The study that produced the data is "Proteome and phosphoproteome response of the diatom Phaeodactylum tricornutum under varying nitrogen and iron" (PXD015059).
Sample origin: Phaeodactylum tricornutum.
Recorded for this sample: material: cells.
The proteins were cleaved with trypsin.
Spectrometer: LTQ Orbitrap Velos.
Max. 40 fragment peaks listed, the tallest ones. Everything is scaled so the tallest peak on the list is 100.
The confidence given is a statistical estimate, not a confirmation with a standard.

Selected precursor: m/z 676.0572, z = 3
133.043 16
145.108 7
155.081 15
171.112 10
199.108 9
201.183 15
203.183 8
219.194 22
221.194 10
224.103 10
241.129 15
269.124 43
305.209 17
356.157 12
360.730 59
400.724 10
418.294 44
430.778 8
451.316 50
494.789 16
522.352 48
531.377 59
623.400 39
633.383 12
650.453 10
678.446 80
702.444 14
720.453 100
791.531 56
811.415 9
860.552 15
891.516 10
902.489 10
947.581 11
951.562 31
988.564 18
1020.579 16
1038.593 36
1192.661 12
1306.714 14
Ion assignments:
- 451.316: y(1)+
- 522.352: y(2)+
- 623.400: y(3)+
- 720.453: y(4)+
- 360.730: y(4)++
- 891.516: y(6)+
- 988.564: y(7)+
- 494.789: y(7)++
- 418.294: b(1)+
- 531.377: b(2)+
- 678.446: b(3)+
- 791.531: b(4)+
- 951.562: b(5)+
- 1038.593: b(6)+
- 1192.661: b(8)+
- 1306.714: b(9)+
- 702.444: y(4)-H2O+
- 1020.579: b(6)-H2O+
- 650.453: a(3)+
- 155.081: int. PG
- 171.112: int. PT-CO
- 199.108: int. PT
- 269.124: int. PGN
- 356.157: int. SPGN
- 133.043: immonium C(cam)
- 305.209: whole tag
First choice: [iTRAQ8plex]-LLFLC[Carbamidomethyl]SPGNPTAK[iTRAQ8plex] (very strong, 99%)
Modified residues: an iTRAQ 8-plex tag on the N-terminus, carbamidomethylation on C5 and an iTRAQ 8-plex tag on K13
Elemental formula: C78[13C]14H152N22[15N]2O24S
Calculated monoisotopic mass: 2025.1542 Da
Error: -2.2 ppm
Bonds covered: 12 of 12
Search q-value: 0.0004
Measured neutral mass: 2025.150 Da
Residues whose order the peaks leave open: none